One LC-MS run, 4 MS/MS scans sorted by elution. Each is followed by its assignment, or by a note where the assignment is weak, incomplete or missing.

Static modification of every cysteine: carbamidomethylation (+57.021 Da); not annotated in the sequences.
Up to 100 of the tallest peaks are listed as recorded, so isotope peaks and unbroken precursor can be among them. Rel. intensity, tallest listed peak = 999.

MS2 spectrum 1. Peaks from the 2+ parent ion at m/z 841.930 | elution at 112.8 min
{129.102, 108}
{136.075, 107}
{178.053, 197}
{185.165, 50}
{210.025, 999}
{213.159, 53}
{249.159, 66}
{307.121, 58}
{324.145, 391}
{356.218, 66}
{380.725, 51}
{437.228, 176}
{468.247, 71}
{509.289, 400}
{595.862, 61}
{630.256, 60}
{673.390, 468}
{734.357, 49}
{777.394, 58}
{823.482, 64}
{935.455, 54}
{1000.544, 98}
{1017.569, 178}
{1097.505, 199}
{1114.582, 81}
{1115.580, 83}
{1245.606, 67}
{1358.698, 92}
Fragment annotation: 673.390 is y7, 1000.544 is y10 +PMV, 1114.582 is y11 +N, 1245.606 is y12 +M, 1358.698 is y13 +L, 324.145 is b2 +WH, 437.228 is b3 +L, 129.102 is y1-H2O, 1115.580 is y11+i
What it could be:
* WHLMNPMVPGLTGTK selected as M+1 - 0.90
PTMs: none
Monoisotopic mass: 1680.8480 Da
From protein: Tyrosine--tRNA ligase (yars-1, G5ED95)
Position in protein: 219-233
Organism: Caenorhabditis elegans

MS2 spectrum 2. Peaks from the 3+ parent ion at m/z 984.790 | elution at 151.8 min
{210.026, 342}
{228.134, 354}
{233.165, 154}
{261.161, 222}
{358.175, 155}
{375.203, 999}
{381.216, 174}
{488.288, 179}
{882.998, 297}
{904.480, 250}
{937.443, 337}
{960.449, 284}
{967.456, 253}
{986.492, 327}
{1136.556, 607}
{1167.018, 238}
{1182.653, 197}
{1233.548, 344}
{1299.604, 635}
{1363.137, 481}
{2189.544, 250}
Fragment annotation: 381.216 is y3 +SFK, 937.443 is y8, 1136.556 is y10 +AQ, 1299.604 is y11 +Y, 1167.018 is y20^2, 228.134 is b2 +NL, 375.203 is b3 +F, 488.288 is b4 +L, 358.175 is b3-NH3, 233.165 is internal LF-CO, 261.161 is internal LF
What it could be:
* NLFLMADEVYQDNVYAQGSQFHSFK selected as M+1 - 0.45
* NLFLMADEVYQDN(deam)VYAQGSQFHSFK - 0.30
* NLFLMADEVYQ(deam)DNVYAQGSQFHSFK - 0.10
The extra dalton could be deamidation or an isotope peak.
From protein: alanine transaminase (C32F10.8, O01685)
Position in protein: 275-299
Organism: Caenorhabditis elegans

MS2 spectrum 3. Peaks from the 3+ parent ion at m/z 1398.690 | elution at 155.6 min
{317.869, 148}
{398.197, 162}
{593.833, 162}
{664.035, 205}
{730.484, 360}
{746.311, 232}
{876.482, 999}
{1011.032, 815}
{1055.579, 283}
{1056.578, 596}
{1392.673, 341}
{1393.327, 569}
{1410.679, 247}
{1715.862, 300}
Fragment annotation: 1055.579 is y9, 876.482 is y16^2, 1011.032 is y19^2 +PGD, 1715.862 is y30^2, 746.311 is b8-NH3, 1392.673 is precursor-NH3^3, 1056.578 is y9+i
What it could be:
* SNTGGQAFPQCVFDHWQVLPGDPLEAGTKPNQIVLDTR selected as M+1 - 0.35
* SN(deam)TGGQAFPQCVFDHWQVLPGDPLEAGTKPNQIVLDTR - 0.20
* SNTGGQ(deam)AFPQCVFDHWQVLPGDPLEAGTKPNQIVLDTR - 0.05
* something else - 0.40
The extra dalton could be deamidation or an isotope peak.

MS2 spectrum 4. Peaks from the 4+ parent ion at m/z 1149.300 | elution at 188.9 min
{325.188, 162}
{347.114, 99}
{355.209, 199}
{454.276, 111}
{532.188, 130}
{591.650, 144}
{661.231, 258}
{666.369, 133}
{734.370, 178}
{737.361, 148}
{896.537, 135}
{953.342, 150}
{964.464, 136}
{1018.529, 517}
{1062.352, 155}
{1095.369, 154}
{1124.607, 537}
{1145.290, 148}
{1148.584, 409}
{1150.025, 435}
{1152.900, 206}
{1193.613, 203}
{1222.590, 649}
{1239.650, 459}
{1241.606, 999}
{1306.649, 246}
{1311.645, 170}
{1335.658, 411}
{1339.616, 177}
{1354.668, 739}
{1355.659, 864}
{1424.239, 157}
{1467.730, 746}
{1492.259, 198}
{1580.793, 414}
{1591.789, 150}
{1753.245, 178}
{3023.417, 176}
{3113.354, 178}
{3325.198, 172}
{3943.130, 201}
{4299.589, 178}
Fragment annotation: 355.209 is y3 +HAK, 454.276 is y4 +V, 1124.607 is y11, 1354.668 is y13 +DD, 1467.730 is y14 +L, 734.370 is y14^2, 1018.529 is y19^2, 1311.645 is y34^3, 532.188 is b5, 661.231 is b6 +E, 953.342 is b8 +YE, 325.188 is internal PLN, 1355.659 is y13+i
What it could be:
* GETDEEYEWCIEQTIVFKDGQPLNMILDDGGDLTNLVHAK selected as M+1 - 0.60
* GETDEEYEWCIEQTIVFKDGQ(deam)PLNMILDDGGDLTNLVHAK - 0.20
* GETDEEYEWCIEQ(deam)TIVFKDGQPLNMILDDGGDLTNLVHAK - 0.05
The extra dalton could be deamidation or an isotope peak.
From protein: Adenosylhomocysteinase (ahcy-1, P27604)
Position in protein: 105-144
Organism: Caenorhabditis elegans

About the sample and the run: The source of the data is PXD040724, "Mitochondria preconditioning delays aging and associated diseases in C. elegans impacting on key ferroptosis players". The analysed material came from Caenorhabditis elegans. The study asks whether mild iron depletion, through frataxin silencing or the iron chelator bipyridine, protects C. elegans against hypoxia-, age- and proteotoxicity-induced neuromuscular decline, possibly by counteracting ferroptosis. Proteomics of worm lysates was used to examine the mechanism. Enzyme used for proteolysis: trypsin. Source instrument: Q Exactive.